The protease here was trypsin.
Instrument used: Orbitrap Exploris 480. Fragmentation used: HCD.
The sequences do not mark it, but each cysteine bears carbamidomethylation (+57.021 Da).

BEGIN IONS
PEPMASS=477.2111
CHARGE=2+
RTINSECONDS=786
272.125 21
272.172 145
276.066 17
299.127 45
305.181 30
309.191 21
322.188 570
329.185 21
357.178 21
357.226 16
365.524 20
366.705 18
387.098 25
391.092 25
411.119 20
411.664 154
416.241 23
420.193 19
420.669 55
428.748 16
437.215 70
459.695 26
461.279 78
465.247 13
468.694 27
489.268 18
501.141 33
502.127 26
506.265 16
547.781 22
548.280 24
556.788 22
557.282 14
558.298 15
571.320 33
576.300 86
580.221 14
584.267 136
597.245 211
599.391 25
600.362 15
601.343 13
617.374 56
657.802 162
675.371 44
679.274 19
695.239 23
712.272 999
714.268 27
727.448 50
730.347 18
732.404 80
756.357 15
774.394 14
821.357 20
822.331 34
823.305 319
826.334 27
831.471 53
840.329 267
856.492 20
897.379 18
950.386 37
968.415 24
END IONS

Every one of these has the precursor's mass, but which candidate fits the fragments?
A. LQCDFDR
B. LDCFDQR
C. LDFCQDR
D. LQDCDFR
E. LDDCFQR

Answer: D, LQDCDFR. Compare the matched b and y ions: 4 for A, 2 for B, 2 for C, 8 for D and 2 for E.

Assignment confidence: confident
Identified fragments: 276.066 = internal-DC | 299.127 = y4^2+ | 322.188 = y2 | 329.185 = a3 | 357.178 = b3 | 391.092 = internal-DCD | 411.664 = y6-H2O^2+ | 420.193 = y3-NH3 | 420.669 = y6^2+ | 437.215 = y3 | 468.694 = precursor-NH3^2+ | 580.221 = y4-NH3 | 597.245 = y4 | 695.239 = y5-NH3 | 712.272 = y5 | 823.305 = y6-NH3 | 840.329 = y6
Likely interfering peptide: RVTVDKDNTTVVDGVGTK, charge 4, m/z 476.76; its peaks: 305.181 = y3 | 357.226 = b3 | 571.320 = b5 | 576.300 = y6 | 675.371 = y7